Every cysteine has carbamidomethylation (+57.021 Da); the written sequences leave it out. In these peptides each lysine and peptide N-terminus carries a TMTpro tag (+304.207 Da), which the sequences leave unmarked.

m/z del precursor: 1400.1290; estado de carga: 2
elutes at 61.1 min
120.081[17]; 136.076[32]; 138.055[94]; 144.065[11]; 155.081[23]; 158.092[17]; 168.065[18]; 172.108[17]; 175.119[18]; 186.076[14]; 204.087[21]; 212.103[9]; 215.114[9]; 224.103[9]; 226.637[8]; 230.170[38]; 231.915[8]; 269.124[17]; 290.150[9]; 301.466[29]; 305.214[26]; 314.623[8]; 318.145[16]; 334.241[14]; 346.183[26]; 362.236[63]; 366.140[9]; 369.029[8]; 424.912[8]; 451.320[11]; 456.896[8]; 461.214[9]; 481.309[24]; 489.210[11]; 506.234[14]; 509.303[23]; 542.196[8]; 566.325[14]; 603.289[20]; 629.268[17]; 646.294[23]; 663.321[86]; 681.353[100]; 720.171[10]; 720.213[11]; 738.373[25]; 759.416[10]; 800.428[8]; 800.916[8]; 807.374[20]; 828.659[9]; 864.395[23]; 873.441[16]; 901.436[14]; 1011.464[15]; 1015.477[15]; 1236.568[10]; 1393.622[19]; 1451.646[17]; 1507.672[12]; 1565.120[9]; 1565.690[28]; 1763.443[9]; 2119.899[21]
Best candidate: GFGDGYNGYGGGPGGGNFGGSPGYGGGR
Confidence: very strong
Elemental formula: C116[13C]7H168N34[15N]2O40; Precursor error: +1.4 ppm; Bonds covered: 15 of 27; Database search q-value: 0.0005; Protein: Heterogeneous nuclear ribonucleoproteins A2/B1 (Hnrnpa2b1, O88569); Organism: Mus musculus; Precursor neutral mass: 2798.243 Da; Order not shown by the fragments: G8-G10, P13-N17, G20-S21, P22-Y24
Labelled peaks: b4 681.353, y7 663.321, b1 362.236, Imm-Y 136.076, y4 346.183, tag ion 305.214, b5 738.373, a2 481.309, b2 509.303, y10 864.395, internal GP 155.081, y7-NH3 646.294, b21-NH3 2119.899, y9 807.374, y16 1393.622, y1 175.119, Imm-F 120.081, y1-NH3 158.092, internal GGGP 269.124, a6 873.441, internal PGY 318.145, y11 1011.464, b7 1015.477, a1 334.241, b3 566.325, b6 901.436, y18 1507.672, internal PGYGGG 489.210, y2-NH3 215.114, internal GGP 212.103

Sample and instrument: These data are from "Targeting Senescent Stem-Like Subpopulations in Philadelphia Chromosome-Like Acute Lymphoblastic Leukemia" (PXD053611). Species of origin: Mus musculus. Protein digestion was performed with trypsin. The fragmentation method was HCD, and the measurements were made on Q Exactive HF.